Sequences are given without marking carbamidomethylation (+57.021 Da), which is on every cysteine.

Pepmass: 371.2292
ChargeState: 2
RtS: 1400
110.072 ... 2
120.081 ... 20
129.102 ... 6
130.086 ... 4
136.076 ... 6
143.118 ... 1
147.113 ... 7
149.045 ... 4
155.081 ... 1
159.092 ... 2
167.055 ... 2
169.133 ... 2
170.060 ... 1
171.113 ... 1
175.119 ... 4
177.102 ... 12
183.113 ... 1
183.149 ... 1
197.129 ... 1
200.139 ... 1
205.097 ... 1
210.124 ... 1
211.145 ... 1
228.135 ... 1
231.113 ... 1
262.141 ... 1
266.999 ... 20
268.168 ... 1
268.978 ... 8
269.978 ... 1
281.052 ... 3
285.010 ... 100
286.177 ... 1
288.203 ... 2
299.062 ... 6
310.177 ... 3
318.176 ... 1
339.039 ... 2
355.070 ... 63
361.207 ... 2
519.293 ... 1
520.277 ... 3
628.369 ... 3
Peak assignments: y1 +K at 147.11; y2 +D at 262.14; y3 +V at 361.21; y5^2 +PL at 286.18; y6 +G at 628.37; b2 +IG at 171.11; b3 +P at 268.17; y1-H2O at 129.10; y1-NH3 at 130.09; a2 at 143.12
Candidate sequences:
* IGPLVDK | 0.90
Modified residues: none
Chemical formula: C34H60N8O10
Calculated mass: 740.4432 Da
Explained intensity: 9%
Protein: Teneurin-2 (TENM2, Q9NT68)
Location: 2068-2074
Taxon: Homo sapiens
Stretches of unproven order: none

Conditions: Species sampled: Homo sapiens. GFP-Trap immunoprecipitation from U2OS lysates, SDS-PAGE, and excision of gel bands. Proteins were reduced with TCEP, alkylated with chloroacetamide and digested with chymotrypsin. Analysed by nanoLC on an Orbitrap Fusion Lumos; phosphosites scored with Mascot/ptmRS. Conditions of this sample: strain: U2OS; material: cells; genotype: TMEM55B wild type-GFP expression (adenovirus); extract: GFP pull-down, gel band, chymotrypsin digest. Spectra were acquired by HCD fragmentation; the instrument was Orbitrap Fusion Lumos.